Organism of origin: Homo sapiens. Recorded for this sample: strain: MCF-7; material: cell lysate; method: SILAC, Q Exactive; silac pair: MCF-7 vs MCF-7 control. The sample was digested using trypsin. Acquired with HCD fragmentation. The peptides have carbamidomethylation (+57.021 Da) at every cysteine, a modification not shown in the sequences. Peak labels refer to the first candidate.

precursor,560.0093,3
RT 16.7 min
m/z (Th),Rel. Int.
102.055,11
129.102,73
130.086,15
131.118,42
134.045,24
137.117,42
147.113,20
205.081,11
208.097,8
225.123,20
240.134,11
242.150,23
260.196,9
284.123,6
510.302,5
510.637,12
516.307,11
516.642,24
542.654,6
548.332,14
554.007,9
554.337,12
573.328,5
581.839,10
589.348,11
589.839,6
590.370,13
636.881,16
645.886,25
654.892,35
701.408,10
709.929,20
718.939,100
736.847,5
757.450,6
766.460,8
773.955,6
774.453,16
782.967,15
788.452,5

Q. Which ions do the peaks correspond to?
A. 147.11 -> y1 | 260.20 -> y2 | 590.37 -> y9 2+ | 654.89 -> y10 2+ | 718.94 -> y11 2+ | 782.97 -> y12 2+ | 242.15 -> b2 | 581.84 -> b9 2+ | 766.46 -> b12 2+ | 129.10 -> y1-H2O | 130.09 -> y1-NH3 | 645.89 -> y10-H2O 2+ | 774.45 -> y12-NH3 2+ | 225.12 -> b2-NH3 | 573.33 -> b9-NH3 2+ | 701.41 -> b11-NH3 2+ | 757.45 -> b12-H2O 2+ | 554.01 -> parent-H2O 3+ | 554.34 -> parent-NH3 3+ | 102.06 -> immonium E

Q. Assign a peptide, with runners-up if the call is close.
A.
  LQKEIERHKQKIK, high, 99%

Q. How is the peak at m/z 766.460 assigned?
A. The peak at m/z 766.460 is b12 2+: the first 12 residues (LQKEIERHKQKI), charge 2+.

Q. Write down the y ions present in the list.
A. y1, y2, y9, y10, y11 and y12.

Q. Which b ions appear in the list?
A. b2, b9 and b12.